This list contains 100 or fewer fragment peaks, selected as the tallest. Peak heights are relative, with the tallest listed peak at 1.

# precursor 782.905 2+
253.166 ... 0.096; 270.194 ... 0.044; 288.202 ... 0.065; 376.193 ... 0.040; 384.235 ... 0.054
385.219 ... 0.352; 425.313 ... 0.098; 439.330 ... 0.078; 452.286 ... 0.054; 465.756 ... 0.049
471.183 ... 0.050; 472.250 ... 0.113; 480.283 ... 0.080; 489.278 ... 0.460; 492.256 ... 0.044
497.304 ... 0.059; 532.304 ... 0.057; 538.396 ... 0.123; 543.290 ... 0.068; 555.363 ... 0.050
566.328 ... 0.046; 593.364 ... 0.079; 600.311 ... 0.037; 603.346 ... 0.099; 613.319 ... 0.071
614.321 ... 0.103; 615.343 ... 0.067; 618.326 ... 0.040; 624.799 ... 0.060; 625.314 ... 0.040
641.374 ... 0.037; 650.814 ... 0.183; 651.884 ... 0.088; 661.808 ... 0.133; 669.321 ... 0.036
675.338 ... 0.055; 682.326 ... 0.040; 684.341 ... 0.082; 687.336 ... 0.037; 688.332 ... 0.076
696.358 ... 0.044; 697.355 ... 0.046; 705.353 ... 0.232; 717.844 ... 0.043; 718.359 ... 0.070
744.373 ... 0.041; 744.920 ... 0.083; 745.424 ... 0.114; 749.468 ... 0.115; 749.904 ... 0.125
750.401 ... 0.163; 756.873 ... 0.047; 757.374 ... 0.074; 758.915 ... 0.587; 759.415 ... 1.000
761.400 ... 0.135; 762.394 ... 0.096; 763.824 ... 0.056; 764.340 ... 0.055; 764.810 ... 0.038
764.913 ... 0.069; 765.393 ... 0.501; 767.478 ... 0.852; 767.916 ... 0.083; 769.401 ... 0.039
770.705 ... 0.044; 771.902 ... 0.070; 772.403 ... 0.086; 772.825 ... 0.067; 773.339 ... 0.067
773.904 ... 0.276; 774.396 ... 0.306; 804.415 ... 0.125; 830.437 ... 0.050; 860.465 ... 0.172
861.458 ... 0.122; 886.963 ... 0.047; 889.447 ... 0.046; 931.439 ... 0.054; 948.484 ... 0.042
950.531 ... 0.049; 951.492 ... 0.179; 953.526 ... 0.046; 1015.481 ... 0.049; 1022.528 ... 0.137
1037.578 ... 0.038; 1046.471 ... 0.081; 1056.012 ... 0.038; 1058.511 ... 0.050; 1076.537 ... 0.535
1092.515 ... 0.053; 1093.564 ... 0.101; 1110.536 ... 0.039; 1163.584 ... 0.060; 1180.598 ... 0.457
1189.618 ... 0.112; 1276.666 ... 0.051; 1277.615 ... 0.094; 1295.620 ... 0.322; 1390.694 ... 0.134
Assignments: 253.166 = b2-NH3, 270.194 = b2, 376.193 = y3, 385.219 = b3, 472.250 = b4, 489.278 = y4, 543.290 = b5, 600.311 = y5-H2O, 614.321 = b6, 618.326 = y5, 687.336 = y6-H2O, 688.332 = y6-NH3, 705.353 = y6, 717.844 = y13-NH3^2+, 744.373 = b7-NH3, 761.400 = b7, 773.904 = precursor-H2O^2+, 774.396 = precursor-NH3^2+, 804.415 = y7, 860.465 = b8, 951.492 = y8, 1022.528 = y9, 1058.511 = b10-H2O, 1076.537 = b10, 1093.564 = y10, 1163.584 = y11-NH3, 1180.598 = y11, 1189.618 = b11, 1276.666 = b12, 1277.615 = y12-H2O, 1295.620 = y12, 1390.694 = b13
Candidates: {"LRDSAAFVSELSNR": "99%"}
Calculated monoisotopic mass: 1563.8005 Da; Order taken from the database: L1-R2

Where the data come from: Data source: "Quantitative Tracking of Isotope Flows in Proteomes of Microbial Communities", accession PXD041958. The sample: organism: acid mine drainage microbial community; material: biofilm; time: time point 0; setting: laboratory bioreactor, 40 °C, aerobic. Proteins were subjected to digestion with trypsin. The measurements used LTQ Orbitrap Velos as the mass spectrometer and CID for fragmentation.